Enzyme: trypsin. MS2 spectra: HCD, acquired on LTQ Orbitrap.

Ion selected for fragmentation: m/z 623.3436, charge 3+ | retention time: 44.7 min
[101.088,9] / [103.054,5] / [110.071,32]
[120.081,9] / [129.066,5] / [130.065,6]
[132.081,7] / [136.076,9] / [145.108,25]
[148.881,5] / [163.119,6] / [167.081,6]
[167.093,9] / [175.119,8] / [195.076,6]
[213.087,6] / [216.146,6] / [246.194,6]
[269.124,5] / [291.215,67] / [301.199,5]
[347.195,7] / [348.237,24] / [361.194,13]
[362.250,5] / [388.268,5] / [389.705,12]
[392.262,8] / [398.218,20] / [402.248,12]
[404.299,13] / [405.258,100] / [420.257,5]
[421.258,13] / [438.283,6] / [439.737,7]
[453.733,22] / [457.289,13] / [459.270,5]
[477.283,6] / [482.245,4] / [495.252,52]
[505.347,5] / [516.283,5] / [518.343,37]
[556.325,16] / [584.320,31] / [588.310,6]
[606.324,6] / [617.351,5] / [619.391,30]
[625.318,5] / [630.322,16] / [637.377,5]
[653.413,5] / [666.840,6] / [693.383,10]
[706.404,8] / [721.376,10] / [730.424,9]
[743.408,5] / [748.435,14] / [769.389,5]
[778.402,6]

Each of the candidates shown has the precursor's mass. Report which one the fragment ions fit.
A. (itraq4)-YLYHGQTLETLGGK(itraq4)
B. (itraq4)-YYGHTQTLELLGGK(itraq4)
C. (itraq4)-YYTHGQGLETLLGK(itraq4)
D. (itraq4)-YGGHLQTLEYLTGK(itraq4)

A - (itraq4)-YLYHGQTLETLGGK(itraq4).

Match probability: 0.99
Ion assignments:
y3: 405.258
y1: 291.215
b7-H2O^2: 495.252
y4: 518.343
imm. H: 110.071
b3: 584.320
y5: 619.391
intact tag: 145.108
y2: 348.237
b6^2: 453.733
a3: 556.325
y6: 748.435
b4^2: 361.194
b2: 421.258
b5^2: 389.705
b4: 721.376
a4: 693.383
y6-H2O: 730.424
imm. Y: 136.076
b5: 778.402
b10-H2O^2: 666.840
b9^2: 625.318